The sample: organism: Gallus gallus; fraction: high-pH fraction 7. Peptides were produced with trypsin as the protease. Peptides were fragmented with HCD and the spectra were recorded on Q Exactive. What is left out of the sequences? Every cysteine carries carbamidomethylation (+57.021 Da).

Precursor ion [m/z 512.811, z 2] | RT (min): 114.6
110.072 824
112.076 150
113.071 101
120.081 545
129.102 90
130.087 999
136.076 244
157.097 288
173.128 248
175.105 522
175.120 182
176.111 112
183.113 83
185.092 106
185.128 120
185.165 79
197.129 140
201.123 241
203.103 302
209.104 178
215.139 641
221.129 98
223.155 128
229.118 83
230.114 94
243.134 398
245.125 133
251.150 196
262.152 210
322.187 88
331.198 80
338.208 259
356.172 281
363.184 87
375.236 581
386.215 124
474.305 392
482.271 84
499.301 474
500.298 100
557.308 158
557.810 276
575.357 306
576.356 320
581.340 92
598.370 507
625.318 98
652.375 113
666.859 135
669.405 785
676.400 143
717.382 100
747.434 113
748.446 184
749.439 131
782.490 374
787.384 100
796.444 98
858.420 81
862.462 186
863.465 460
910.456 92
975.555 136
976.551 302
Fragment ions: 230.114: y2+, 386.215: y3+, 499.301: y4+, 598.370: y5+, 669.405: y6+, 782.490: y7+, 243.134: b2+, 482.271: y4-NH3+, 581.340: y5-NH3+, 652.375: y6-NH3+, 338.208: b3-H2O+, 215.139: a2+
Call: ELLAVIRPN
Confidence: 99%
Modified residues: none
Monoisotopic mass: 1023.6077 Da
Explained intensity: 26%
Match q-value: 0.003
Neutral mass: 1023.607 Da